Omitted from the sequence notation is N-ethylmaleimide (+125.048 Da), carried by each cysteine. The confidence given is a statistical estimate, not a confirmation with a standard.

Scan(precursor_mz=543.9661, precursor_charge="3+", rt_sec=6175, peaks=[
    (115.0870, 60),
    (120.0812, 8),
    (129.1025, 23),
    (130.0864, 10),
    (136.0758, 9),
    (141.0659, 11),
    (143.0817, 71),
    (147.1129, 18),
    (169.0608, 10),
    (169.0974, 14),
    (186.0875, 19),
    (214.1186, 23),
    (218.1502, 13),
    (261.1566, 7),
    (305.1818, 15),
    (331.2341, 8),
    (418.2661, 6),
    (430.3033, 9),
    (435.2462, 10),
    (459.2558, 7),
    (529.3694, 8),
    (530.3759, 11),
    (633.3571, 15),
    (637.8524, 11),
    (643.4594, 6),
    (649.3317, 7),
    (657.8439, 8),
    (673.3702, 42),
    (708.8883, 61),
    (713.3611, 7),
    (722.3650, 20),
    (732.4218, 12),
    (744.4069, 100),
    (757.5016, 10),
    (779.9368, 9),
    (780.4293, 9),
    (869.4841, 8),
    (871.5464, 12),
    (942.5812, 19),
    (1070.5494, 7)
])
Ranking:
  AAAAAEREESLLISAK: 99%
Molecular formula: C69H120N20O25; Calculated mass: 1628.8733 Da; Error: +1.9 ppm; Intensity explained: 62%; Cleavages seen: 8 of 15; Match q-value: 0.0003; Species: Drosophila melanogaster; Neutral mass: 1628.876 Da
Marked peaks: 115.0870 = a2, 129.1025 = y1-H2O, 130.0864 = y1-NH3, 143.0817 = b2, 147.1129 = y1, 214.1186 = b3, 218.1502 = y2, 305.1818 = y3, 418.2661 = y4, 637.8524 = y11²⁺, 673.3702 = y12²⁺, 708.8883 = y13²⁺, 744.4069 = y14²⁺

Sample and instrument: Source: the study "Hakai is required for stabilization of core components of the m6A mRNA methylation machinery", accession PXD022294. Source organism: Drosophila melanogaster. Sample details: strain: S2R+; material: cells; genotype: control knockdown (lacZ dsRNA). The peptides come from proteins digested with trypsin. Fragmentation: HCD; instrument: Q Exactive Plus.